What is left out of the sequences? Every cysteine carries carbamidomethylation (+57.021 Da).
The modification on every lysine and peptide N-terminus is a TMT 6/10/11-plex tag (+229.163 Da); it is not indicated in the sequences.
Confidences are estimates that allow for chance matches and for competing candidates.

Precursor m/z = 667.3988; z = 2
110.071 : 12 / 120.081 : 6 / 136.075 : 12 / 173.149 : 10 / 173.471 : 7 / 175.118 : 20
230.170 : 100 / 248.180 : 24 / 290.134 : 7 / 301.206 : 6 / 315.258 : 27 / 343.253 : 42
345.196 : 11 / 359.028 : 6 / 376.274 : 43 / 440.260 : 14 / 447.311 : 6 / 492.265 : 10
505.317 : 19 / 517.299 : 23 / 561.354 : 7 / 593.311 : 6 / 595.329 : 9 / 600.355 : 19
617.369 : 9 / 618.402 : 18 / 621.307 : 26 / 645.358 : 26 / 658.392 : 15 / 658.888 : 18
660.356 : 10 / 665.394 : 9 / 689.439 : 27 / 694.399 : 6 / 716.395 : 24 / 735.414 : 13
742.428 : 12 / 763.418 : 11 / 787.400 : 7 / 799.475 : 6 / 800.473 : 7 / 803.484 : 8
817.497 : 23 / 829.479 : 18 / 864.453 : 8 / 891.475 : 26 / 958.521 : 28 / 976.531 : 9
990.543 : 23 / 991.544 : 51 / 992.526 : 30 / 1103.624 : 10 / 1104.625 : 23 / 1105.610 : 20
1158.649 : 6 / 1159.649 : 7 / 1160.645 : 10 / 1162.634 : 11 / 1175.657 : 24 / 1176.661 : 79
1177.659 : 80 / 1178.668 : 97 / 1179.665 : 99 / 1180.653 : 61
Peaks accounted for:
- 230.170: intact tag
- 376.274: y1
- 958.521: b7
- 517.299: y7^2+
- 658.888: prec-NH3^2+
- 658.392: prec-H2O^2+
- 803.484: y5
- 301.206: b1
- 447.311: y2
Likeliest peptide: AETEARAK
Estimated confidence: 0.45
Alternatives: none found

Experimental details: Origin (species): Thermochaetoides thermophila. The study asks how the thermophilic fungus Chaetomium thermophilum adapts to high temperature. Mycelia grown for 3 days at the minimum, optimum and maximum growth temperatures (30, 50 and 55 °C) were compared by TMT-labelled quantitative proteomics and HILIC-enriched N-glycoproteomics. Conditions of this sample: strain: CGMCC 3.17990; material: mycelium; medium: CCM medium; time: 3 days growth; temperature: 30, 50 and 55 °C mixed in one TMT set; fraction: 9. Proteins were cut into peptides with trypsin. Measured on Q Exactive Plus (HCD).